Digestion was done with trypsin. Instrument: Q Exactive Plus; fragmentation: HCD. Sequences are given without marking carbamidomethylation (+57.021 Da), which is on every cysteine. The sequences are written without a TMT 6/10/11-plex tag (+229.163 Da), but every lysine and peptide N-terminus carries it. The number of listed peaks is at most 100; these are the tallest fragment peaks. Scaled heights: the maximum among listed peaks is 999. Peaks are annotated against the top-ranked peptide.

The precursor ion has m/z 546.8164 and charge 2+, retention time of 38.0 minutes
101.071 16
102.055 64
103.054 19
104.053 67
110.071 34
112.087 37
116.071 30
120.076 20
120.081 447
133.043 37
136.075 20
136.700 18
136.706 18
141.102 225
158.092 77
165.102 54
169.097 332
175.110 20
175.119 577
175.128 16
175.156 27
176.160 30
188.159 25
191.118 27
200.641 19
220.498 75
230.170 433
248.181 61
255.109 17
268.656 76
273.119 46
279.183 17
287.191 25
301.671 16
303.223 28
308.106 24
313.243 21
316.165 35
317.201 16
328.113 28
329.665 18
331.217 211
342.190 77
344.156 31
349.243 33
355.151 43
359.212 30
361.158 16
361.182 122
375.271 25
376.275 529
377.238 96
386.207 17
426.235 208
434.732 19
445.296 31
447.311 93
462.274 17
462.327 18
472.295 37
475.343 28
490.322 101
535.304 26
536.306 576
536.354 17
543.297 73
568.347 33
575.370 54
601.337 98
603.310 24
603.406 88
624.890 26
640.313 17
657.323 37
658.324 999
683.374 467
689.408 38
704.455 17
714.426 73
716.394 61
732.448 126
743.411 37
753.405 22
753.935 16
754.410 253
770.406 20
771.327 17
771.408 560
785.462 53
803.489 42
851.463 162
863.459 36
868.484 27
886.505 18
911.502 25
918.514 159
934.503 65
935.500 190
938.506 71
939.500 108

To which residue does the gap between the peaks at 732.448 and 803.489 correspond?
Observed 71.041, residue mass 71.037, matched to alanine (A).

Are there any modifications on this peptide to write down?
No, nothing to report.

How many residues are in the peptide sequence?
7 amino acid residues.

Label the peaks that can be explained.
175.119: y1
361.182: y3
603.310: y5
716.394: y6
377.238: b1
490.322: b2
603.406: b3
732.448: b4
803.489: b5
918.514: b6
158.092: y1-NH3
273.119: y2-NH3
344.156: y3-NH3
349.243: a1
462.327: a2
704.455: a4
102.055: imm(E)
112.087: imm(R-NH3)
120.081: imm(F)
230.170: cleaved tag

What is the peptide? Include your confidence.
FLLEADR
Confidence in the match: confident, 98%

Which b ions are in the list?
b1, b2, b3, b4, b5 and b6.